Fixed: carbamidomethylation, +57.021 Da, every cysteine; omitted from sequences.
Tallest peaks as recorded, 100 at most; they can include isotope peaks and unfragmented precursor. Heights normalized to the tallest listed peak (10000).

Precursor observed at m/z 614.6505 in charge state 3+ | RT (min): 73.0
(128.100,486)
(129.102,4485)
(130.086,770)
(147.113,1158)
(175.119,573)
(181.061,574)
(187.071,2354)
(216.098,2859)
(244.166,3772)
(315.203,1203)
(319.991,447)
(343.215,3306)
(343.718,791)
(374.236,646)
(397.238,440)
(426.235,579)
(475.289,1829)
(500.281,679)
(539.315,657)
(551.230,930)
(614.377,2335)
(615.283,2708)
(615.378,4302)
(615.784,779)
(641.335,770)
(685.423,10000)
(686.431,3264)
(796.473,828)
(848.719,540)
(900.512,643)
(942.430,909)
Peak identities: 129.102 (y1-H2O), 130.086 (y1-NH3), 147.113 (y1), 187.071 (int. AD), 216.098 (int. SQ), 343.215 (y6 2+), 343.718 (y6 2+ M+1), 374.236 (y3), 426.235 (int. SQPL), 475.289 (y4), 539.315 (int. PLTNL), 641.335 (b6), 685.423 (y6), 686.431 (y6 M+1), 900.512 (y8), 942.430 (b9)
Likeliest peptide: KNQQAADGESQPLTNLK
Est. probability: 90%
Modifications: none | Calculated monoisotopic mass: 1840.9279 Da | Matched intensity: 63% | Bonds covered: 6 of 16 | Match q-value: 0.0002 | Source protein: peptidylprolyl isomerase (TRIADDRAFT_53397, B3RP42) | Position in protein: 54-70

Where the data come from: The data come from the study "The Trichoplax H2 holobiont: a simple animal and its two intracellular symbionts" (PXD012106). The sample is from Trichoplax sp. H2. Recorded for this sample: material: whole animals. The digest was prepared with trypsin. Spectra from Q Exactive, fragmentation method HCD.